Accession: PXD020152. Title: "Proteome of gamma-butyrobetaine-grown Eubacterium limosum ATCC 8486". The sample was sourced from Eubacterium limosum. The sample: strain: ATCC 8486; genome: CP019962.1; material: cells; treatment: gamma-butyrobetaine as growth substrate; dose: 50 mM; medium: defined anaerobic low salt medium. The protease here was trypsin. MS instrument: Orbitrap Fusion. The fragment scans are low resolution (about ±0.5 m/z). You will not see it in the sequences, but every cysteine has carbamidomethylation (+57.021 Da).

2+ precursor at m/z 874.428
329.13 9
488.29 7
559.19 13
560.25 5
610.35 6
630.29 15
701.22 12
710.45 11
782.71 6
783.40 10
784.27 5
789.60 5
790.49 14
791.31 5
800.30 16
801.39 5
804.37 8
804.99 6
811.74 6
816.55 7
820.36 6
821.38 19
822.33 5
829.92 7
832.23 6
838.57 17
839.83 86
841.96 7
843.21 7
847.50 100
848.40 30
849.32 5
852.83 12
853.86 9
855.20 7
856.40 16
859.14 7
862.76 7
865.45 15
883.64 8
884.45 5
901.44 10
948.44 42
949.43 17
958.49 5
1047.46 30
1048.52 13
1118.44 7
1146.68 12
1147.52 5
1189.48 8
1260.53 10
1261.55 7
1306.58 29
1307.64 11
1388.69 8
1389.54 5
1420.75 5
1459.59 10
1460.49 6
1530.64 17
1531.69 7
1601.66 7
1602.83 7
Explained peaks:
m/z 488.29: y5
m/z 559.19: y6 +A
m/z 630.29: y7 +A
m/z 790.49: y8 +C
m/z 847.50: y9 +G
m/z 948.44: y10 +T
m/z 1047.46: y11 +V
m/z 1146.68: y12 +V
m/z 1306.58: y13 +C
m/z 710.45: y14++ +I
m/z 329.13: b3 +NDV
m/z 701.22: b6 +ICV
m/z 800.30: b7 +V
m/z 901.44: b8 +T
m/z 958.49: b9 +G
m/z 1118.44: b10 +C
m/z 1189.48: b11 +A
m/z 1260.53: b12 +A
m/z 1388.69: b13 +Q
m/z 1459.59: b14 +A
m/z 1530.64: b15 +A
m/z 1601.66: b16 +A
m/z 783.40: b7-NH3
m/z 865.45: p-H2O++
m/z 560.25: y6 13C
m/z 784.27: b7-NH3 13C
m/z 791.31: y8 13C
m/z 801.39: b7 13C
m/z 848.40: y9 13C
m/z 949.43: y10 13C
m/z 1048.52: y11 13C
m/z 1147.52: y12 13C
m/z 1261.55: b12 13C
m/z 1307.64: y13 13C
m/z 1389.54: b13 13C
m/z 1460.49: b14 13C
m/z 1531.69: b15 13C
m/z 1602.83: b16 13C
Proposed peptide: NDVICVVTGCAAQAAAK
Conf.: confident
Chemical formula: C71H122N22O25S2 | Share of listed intensity explained: 66% | Cleavages seen: 14 of 16 | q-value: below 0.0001 | Neutral mass: 1746.841 Da